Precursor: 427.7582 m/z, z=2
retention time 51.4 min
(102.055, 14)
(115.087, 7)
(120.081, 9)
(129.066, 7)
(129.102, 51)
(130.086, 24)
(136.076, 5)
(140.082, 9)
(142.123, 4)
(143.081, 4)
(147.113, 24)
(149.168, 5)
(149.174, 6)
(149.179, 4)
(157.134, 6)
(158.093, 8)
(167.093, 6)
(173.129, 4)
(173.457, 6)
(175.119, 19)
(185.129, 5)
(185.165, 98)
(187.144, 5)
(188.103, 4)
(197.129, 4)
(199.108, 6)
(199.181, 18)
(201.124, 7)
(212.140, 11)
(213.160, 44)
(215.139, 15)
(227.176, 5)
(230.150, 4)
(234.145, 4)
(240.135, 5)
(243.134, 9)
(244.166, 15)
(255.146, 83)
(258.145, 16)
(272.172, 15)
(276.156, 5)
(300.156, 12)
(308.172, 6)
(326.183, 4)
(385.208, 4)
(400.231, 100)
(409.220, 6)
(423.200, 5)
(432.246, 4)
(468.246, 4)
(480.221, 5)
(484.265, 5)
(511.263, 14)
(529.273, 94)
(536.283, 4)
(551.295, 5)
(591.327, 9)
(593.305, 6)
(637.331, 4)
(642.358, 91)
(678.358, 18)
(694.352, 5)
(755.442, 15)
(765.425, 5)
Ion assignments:
  102.055 Imm-E
  129.066 internal GA
  158.093 y1-NH3
  175.119 y1
  185.165 a2
  199.181 internal LI-CO
  213.160 b2
  215.139 internal IE-CO
  227.176 internal LI
  243.134 internal IE
  255.146 y2-NH3
  272.172 y2
  300.156 internal IEG
  326.183 y3-NH3
  400.231 y4
  511.263 y5-H2O
  529.273 y5
  642.358 y6
  755.442 y7
Assignment: VLIEGAPR [0.99]
Mods: none | Formula: C38H67N11O11 | Bonds covered: 6 of 7 | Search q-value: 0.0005 | Protein: ABC transporter, ATP-binding protein (HMPREF0397_0631, D5RBP6) | Taxon: Fusobacterium nucleatum

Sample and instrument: Species of origin: Fusobacterium nucleatum subsp. nucleatum ATCC 23726. The sample: strain: ATCC 23726; material: cells; genome: NZ_CP028109.1. Protein digestion was performed with trypsin. Spectra were acquired by HCD fragmentation; the instrument was Orbitrap Fusion.